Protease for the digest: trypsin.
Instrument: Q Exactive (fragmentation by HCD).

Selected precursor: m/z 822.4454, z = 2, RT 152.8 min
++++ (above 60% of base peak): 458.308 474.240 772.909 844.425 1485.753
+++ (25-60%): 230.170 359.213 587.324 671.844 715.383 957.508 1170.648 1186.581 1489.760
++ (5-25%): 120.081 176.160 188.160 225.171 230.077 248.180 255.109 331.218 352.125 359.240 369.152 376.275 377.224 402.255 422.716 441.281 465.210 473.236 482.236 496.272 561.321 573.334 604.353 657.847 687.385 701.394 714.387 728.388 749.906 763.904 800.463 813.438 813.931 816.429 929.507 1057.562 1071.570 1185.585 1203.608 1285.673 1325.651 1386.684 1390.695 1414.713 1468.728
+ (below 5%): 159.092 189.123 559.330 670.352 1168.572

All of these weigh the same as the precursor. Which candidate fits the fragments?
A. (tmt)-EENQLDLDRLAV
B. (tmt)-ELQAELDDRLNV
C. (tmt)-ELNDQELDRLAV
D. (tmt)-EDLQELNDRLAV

D, namely (tmt)-EDLQELNDRLAV.

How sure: 0.99
Peak labels: 189.123 (y2) | 230.077 (internal ND) | 230.170 (cleaved tag) | 331.218 (a1) | 359.213 (b1) | 441.281 (y4-NH3) | 458.308 (y4) | 474.240 (b2) | 559.330 (a3) | 573.334 (y5) | 587.324 (b3) | 670.352 (y6-NH3) | 671.844 (b9²⁺) | 687.385 (y6) | 715.383 (b4) | 728.388 (b10²⁺) | 763.904 (b11²⁺) | 800.463 (y7) | 813.438 (precursor-H2O²⁺) | 813.931 (precursor-NH3²⁺) | 816.429 (a5) | 844.425 (b5) | 929.507 (y8) | 957.508 (b6) | 1057.562 (y9) | 1168.572 (b8-H2O) | 1170.648 (y10) | 1186.581 (b8) | 1285.673 (y11) | 1325.651 (b9-NH3)